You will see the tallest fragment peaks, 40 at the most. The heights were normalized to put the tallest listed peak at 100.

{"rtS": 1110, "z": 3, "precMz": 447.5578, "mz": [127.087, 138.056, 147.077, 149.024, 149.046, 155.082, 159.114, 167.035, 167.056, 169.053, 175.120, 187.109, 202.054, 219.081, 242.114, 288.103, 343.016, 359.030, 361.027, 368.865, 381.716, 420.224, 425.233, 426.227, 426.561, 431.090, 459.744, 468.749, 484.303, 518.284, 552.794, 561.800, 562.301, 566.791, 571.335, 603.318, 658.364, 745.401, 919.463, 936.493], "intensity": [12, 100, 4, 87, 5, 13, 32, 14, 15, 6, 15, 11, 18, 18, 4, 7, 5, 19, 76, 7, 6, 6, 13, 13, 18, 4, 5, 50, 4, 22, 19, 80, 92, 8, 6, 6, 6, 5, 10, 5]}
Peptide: AM(ox)SVSSSSSGIRR 99%
PTMs: oxidation on M2; Elemental formula: C51H93N19O21S; Monoisotopic mass: 1339.6514 Da; Mass error: +0.1 ppm; Matched intensity: 49%; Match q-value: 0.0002; Protein: Keratin 4 (LOC115583917, A0A671XAX9); Protein's organism: Sparus aurata
Peak identities: 175.12 y1, 381.72 y7²⁺, 425.23 y8²⁺, 936.49 y9, 468.75 y9²⁺, 518.28 y10²⁺, 561.80 y11²⁺, 219.08 b2, 484.30 y4-NH3, 571.34 y5-NH3, 658.36 y6-NH3, 745.40 y7-NH3, 919.46 y9-NH3, 459.74 y9-H2O²⁺, 552.79 y11-H2O²⁺, 155.08 b2-CH4SO, 242.11 b3-CH4SO, 288.10 b3-H2O, 426.23 precursor-CH4SO³⁺, 426.56 precursor-CH4SO³⁺ isotope, 562.30 y11²⁺ isotope

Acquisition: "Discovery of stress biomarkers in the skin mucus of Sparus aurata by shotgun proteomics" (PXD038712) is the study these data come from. The sample originates from Sparus aurata. Experimental condition: material: skin mucus; treatment: hypoxia. The proteins were cleaved with trypsin. Recorded on Q Exactive.